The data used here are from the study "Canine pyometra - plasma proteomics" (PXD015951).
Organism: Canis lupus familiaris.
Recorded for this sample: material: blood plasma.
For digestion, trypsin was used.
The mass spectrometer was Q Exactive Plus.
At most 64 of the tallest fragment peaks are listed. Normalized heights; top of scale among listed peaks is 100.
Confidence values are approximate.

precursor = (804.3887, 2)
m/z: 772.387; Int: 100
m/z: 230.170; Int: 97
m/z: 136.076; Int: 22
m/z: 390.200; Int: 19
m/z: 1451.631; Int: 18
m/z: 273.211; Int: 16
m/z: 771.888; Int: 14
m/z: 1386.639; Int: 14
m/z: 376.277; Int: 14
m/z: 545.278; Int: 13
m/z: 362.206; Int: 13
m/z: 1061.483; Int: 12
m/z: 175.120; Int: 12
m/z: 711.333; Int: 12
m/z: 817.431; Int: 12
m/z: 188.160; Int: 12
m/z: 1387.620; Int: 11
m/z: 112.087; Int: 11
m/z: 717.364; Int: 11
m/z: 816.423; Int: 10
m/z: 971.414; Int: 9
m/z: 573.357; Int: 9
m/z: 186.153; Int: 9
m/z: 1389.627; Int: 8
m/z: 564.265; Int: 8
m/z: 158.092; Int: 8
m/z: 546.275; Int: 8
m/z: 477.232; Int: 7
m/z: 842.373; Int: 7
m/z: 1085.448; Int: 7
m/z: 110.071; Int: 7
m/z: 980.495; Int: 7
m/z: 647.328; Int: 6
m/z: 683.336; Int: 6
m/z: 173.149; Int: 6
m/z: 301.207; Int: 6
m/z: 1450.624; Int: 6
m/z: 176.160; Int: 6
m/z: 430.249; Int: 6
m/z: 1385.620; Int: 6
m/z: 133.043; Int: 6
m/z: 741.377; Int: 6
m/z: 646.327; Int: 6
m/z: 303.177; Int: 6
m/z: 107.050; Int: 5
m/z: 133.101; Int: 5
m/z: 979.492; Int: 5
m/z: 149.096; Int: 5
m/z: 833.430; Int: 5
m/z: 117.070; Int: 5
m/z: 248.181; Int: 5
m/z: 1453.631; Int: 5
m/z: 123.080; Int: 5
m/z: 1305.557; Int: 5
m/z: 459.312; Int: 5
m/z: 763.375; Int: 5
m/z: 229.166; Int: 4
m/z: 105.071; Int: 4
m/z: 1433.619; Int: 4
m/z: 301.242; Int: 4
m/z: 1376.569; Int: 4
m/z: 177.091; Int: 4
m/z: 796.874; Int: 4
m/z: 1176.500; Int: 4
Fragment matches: 133.04: immonium C(cam), 230.17: whole tag, 362.21: a1, 376.28: y1, 390.20: b1, 459.31: y2-CH4SO, 477.23: b2, 564.27: b3, 573.36: y3-CH4SO, 683.34: a4, 711.33: b4, 772.39: p-CH4SO 2+, 842.37: b5, 971.41: b6, 1085.45: b7
Proposed peptide: [TMT6plex]-C[Carbamidomethyl]SSFMENM[Oxidation]K[TMT6plex]
Match probability: 90%
Modifications: a TMT 6/10/11-plex tag on the N-terminus, carbamidomethylation on C1, oxidation on M8 and a TMT 6/10/11-plex tag on K9
Chemical formula: C61[13C]8H112N14[15N]2O21S3
Error: +4.3 ppm
Share of listed intensity explained: 45%
Cleavages seen: 8 of 8
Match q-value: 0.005